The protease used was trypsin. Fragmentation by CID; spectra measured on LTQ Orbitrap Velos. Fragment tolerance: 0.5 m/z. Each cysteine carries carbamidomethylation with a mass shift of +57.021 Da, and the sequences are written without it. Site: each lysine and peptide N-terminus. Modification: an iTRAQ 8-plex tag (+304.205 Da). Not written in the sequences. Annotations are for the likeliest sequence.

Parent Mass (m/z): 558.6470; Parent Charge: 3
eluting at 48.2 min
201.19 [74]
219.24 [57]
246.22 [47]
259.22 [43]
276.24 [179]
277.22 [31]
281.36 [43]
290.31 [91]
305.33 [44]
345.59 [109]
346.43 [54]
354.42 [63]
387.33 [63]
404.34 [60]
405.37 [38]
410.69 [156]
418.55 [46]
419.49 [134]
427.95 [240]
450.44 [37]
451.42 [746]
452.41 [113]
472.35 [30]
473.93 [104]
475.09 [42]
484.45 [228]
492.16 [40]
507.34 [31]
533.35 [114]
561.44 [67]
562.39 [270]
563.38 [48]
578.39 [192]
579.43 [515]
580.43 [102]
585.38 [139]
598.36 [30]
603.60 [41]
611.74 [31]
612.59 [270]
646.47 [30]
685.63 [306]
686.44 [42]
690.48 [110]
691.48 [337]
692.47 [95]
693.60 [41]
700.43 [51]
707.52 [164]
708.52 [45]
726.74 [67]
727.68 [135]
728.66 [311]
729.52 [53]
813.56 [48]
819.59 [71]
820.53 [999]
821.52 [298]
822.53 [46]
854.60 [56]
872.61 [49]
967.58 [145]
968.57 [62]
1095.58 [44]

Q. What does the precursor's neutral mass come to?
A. The expression (m/z − 1.00728) × 3 evaluates to 1672.919 Da.

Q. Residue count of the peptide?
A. Residue count: 9.

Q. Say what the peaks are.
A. 290.31: y2(2+) | 354.42: y3(2+) | 410.69: b5(2+) | 427.95: y4(2+) | 451.42: y1 | 452.41: y1 iso1 | 484.45: b6(2+) | 507.34: b2 | 562.39: y2-NH3 | 563.38: y2-NH3 iso1 | 578.39: b3 | 579.43: y2 | 580.43: y2 iso1 | 612.59: b8(2+) | 690.48: y3-NH3 | 691.48: b4 | 692.47: b4 iso1 | 707.52: y3 | 708.52: y3 iso1 | 820.53: b5 | 821.52: b5 iso1 | 854.60: y4 | 967.58: b6 | 968.57: b6 iso1 | 1095.58: b7

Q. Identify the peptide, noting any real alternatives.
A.
1. SDALEFQQK - almost certain, 99%

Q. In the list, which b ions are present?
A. b2, b3, b4, b5, b6, b7 and b8.